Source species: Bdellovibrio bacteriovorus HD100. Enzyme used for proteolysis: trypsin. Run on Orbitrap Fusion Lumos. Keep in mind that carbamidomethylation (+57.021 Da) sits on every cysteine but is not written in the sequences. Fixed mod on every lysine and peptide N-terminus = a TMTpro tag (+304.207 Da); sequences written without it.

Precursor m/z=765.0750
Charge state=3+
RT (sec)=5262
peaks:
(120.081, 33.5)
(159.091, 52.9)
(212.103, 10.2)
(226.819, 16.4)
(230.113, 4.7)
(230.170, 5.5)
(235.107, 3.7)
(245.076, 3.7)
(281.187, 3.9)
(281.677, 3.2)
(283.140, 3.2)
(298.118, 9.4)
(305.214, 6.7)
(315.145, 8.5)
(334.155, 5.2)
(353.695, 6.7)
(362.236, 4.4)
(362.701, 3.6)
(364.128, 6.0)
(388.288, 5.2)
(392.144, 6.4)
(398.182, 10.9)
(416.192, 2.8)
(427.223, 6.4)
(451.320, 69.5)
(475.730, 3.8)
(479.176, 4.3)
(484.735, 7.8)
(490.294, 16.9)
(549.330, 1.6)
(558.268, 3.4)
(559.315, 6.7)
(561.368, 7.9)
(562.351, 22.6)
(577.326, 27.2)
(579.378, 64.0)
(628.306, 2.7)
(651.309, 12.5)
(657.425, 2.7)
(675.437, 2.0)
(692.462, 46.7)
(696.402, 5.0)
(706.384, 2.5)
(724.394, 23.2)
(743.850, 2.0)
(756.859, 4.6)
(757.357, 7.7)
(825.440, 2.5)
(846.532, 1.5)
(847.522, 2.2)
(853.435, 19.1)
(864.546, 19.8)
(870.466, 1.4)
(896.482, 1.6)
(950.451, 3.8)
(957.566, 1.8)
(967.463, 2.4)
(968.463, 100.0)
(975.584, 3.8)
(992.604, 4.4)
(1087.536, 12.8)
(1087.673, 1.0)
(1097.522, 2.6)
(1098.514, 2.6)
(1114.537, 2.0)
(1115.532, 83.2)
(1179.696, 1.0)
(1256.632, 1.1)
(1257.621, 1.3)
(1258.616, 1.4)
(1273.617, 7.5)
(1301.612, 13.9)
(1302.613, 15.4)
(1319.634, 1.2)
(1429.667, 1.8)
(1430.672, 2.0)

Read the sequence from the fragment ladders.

For the precursor at m/z 765.0750 in charge state 3+, the neutral mass is 2292.203 Da.

Reading from the C-terminal end, the y series starts at water plus a proton (19.018):
y1 451.320: +432.302 = K(+304.21)
y2 579.378: +128.058 = Q
y3 692.462: +113.084 = L/I
y5 864.546: +172.084 = a mass that would fit A + T
y6 992.604: +128.058 = Q
Gap from the last y ion to MH+: 1300.61 = residues left unassigned

b series, read from the N-terminus, starting from a proton (1.007):
b1 362.236: +361.229 = G with the terminal +304.21
b2 490.294: +128.058 = Q
b3 577.326: +87.032 = S
b4 724.394: +147.068 = F
b5 853.435: +129.041 = E
b6 968.463: +115.028 = D
b7 1115.532: +147.069 = F
b8 1301.612: +186.080 = W
b9 1429.667: +128.055 = Q

The steps fix GQSFEDFWQ<172.084>LQK, where a mass stands for residues that they leave open. Each L may be isoleucine.

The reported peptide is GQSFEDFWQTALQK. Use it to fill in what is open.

The gap of 172.084 is TA, calculated 172.085.
Calculated mass 2292.204 Da; observed 2292.203 Da.

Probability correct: 99%
Peak assignments: immonium F = 120.081 | immonium W = 159.091 | internal QT-H2O = 212.103 | internal QT = 230.113 | internal SF = 235.107 | internal ED = 245.076 | y_2-NH3++ = 281.677 | intact tag = 305.214 | internal WQ = 315.145 | internal FW = 334.155 | b_1 = 362.236 | internal FED = 392.144 | internal WQT-H2O = 398.182 | internal WQT = 416.192 | y_1 = 451.320 | internal SFED = 479.176 | b_2 = 490.294 | a_3 = 549.330 | b_3-H2O = 559.315 | y_2-H2O = 561.368 | y_2-NH3 = 562.351 | b_3 = 577.326 | y_2 = 579.378 | y_3-NH3 = 675.437 | y_3 = 692.462 | a_4 = 696.402 | b_4-H2O = 706.384 | b_4 = 724.394 | a_5 = 825.440 | y_5-H2O = 846.532 | y_5-NH3 = 847.522 | b_5 = 853.435 | y_5 = 864.546 | b_6-H2O = 950.451 | b_6 = 968.463 | y_6-NH3 = 975.584 | y_6 = 992.604 | a_7 = 1087.536 | b_7-H2O = 1097.522 | b_7-NH3 = 1098.514 | b_7 = 1115.532 | a_8 = 1273.617 | b_8 = 1301.612 | b_8 13C = 1302.613 | b_9 = 1429.667 | b_9 13C = 1430.672